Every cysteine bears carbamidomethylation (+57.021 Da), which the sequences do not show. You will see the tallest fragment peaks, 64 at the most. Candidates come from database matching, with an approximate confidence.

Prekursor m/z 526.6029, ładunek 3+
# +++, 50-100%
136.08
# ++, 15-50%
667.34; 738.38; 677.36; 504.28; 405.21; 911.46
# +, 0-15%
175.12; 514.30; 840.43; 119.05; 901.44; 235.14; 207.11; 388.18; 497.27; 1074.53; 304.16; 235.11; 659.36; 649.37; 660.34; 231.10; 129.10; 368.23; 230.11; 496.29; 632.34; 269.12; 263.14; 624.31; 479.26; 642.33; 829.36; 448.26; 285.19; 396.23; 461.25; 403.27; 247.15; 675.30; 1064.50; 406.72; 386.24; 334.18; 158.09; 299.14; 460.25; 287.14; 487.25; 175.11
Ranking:
  KGVTQYYAYVTER | 99%
Modified residues: none
Theoretical neutral mass: 1576.7886 Da
Precursor error: -1.1 ppm
Intensity explained: 90%
Bond coverage: 10 of 12
Observed mass: 1576.787 Da
Peak labels:
- imm Y, 136.08
- y1-NH3, 158.09
- y1, 175.12
- YA-CO internal, 207.11
- TQ internal, 230.11
- TE internal, 231.10
- YA internal, 235.11
- YV-CO internal, 235.14
- YV internal, 263.14
- b3, 285.19
- y2-NH3, 287.14
- y2, 304.16
- y5²⁺, 334.18
- b4-H2O, 368.23
- b4, 386.24
- y3-NH3, 388.18
- y3, 405.21
- y4-NH3, 487.25
- b5-H2O, 496.29
- b5-NH3, 497.27
- y4, 504.28
- b5, 514.30
- a6, 649.37
- b6-H2O, 659.36
- b6-NH3, 660.34
- y5, 667.34
- b6, 677.36
- y6, 738.38
- b7, 840.43
- y7, 901.44
- b8, 911.46
- y8, 1064.50
- b9, 1074.53

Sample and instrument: The analysed material came from Homo sapiens. The peptide ions were fragmented by HCD.